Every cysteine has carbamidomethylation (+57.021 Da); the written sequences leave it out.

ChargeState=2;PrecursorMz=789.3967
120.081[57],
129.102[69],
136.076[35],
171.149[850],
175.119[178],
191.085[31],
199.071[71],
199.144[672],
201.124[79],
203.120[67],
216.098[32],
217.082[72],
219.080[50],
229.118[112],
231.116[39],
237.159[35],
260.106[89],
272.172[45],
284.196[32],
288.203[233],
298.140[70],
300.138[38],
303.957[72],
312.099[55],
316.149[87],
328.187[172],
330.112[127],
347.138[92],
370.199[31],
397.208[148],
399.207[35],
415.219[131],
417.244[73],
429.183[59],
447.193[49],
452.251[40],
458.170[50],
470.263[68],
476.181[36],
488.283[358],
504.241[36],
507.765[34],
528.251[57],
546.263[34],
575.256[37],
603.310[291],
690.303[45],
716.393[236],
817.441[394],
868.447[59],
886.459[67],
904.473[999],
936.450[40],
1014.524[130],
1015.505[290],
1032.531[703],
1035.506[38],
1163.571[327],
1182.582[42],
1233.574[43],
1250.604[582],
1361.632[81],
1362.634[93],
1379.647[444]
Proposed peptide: VVESMQSTLDAEIR (confidence 99%)
Theoretical neutral mass: 1576.7767 Da
Bond coverage: 12 of 13
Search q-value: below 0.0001
Precursor neutral mass: 1576.779 Da
What each peak is: 175.119 [y1], 288.203 [y2], 417.244 [y3], 488.283 [y4], 603.310 [y5], 716.393 [y6], 817.441 [y7], 904.473 [y8], 1032.531 [y9], 1163.571 [y10], 1250.604 [y11], 1379.647 [y12], 199.144 [b2], 328.187 [b3], 415.219 [b4], 546.263 [b5], 886.459 [y8-H2O], 1014.524 [y9-H2O], 1015.505 [y9-NH3], 507.765 [y9-H2O 2+], 1233.574 [y11-NH3], 1361.632 [y12-H2O], 397.208 [b4-H2O], 528.251 [b5-H2O], 171.149 [a2], 191.085 [internal SM-CO], 199.071 [internal ES-H2O], 201.124 [internal VE-CO], 216.098 [internal QS], 217.082 [internal ES], 219.080 [internal SM], 229.118 [internal VE], 260.106 [internal MQ], 298.140 [internal VES-H2O], 316.149 [internal VES], 347.138 [internal SMQ], 447.193 [internal VESM], 476.181 [internal ESMQ], 1362.634 [y12-H2O isotope]

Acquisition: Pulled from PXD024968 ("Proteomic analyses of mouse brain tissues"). In terms of species, the sample is from Mus musculus. The study examines brain proteome changes in a creatine transporter (Slc6a8) knockout mouse model of creatine transporter deficiency and the effect of intranasal dodecyl creatine ester treatment. Label-free proteomics was done on cortex, hippocampus, cerebellum, brain stem and muscle from wild-type, vehicle-treated knockout and treated knockout mice (8 per group). This run set holds vehicle-treated knockout and wild-type mice. The sample was digested using trypsin. The instrument in this experiment was Q Exactive HF; ions were fragmented by HCD.